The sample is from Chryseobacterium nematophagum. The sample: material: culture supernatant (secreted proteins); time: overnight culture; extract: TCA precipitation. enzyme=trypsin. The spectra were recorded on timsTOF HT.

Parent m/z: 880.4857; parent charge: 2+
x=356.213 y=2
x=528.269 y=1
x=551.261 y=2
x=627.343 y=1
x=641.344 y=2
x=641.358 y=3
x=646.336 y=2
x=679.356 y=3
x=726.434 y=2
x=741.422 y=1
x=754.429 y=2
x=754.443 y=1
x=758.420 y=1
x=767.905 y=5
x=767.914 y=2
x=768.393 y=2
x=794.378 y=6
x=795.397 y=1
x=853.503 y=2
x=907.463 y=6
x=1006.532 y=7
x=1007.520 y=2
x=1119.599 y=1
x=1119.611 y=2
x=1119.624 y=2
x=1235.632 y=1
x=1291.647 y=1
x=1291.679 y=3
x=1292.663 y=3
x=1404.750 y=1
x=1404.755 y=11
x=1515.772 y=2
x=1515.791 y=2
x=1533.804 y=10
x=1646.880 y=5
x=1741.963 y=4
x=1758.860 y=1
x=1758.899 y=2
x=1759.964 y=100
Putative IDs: {"LIEIGDLVIDKDNFR": 0.99}
Formula: C79H130N20O25
Intensity explained: 76%
Cleavages seen: 10 of 14
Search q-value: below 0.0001
Observed mass: 1758.957 Da
Ions assigned: 1759.96 [precursor] | 1533.80 [y13] | 1006.53 [y8] | 794.38 [y6] | 907.46 [y7] | 1646.88 [y14] | 679.36 [y5] | 1291.68 [y11] | 356.21 [b3] | 641.34 [b6] | 754.43 [b7] | 646.34 [y11++] | 1119.61 [y9] | 853.50 [b8] | 1515.77 [y13-H2O] | 551.26 [y4] | 1404.75 [y12]